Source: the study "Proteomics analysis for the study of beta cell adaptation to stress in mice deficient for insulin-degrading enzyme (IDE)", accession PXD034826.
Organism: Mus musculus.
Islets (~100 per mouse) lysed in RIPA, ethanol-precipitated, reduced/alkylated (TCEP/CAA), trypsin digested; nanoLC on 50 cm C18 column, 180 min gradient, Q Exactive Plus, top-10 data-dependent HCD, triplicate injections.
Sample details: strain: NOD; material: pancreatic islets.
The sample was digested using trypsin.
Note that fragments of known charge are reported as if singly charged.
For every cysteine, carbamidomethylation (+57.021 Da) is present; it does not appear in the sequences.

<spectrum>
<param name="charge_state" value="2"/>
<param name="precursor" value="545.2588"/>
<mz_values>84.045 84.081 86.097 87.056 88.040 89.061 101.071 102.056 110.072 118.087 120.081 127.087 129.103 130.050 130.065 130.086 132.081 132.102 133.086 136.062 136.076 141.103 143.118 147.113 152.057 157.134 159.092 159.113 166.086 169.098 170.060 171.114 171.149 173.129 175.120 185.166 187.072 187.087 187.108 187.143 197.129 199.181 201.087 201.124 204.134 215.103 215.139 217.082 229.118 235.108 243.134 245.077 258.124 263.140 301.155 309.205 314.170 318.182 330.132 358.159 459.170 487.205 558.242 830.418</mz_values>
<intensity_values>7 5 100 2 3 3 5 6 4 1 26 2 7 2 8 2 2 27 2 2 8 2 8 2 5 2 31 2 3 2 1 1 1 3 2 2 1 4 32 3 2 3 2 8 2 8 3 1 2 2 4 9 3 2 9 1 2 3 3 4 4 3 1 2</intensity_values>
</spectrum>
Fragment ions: {"132.102": "y1 +I", "318.182": "y2 +W", "215.103": "b2 +DV", "330.132": "b3 +D", "459.170": "b4 +E", "88.040": "a1", "187.108": "a2", "201.087": "int(EA)", "215.139": "int(EI-CO)", "217.082": "int(DE-CO)", "243.134": "int(EI)", "245.077": "int(DE)", "258.124": "int(AW)", "314.170": "int(IEA)", "358.159": "int(DEI)", "487.205": "int(DEIE)", "84.045": "E-H2O immonium", "86.097": "L/I immonium", "102.056": "E immonium", "159.092": "W immonium"}
Leading candidate: DVDEIEAWI (tentative, 50%) / something else (tentative, 50%)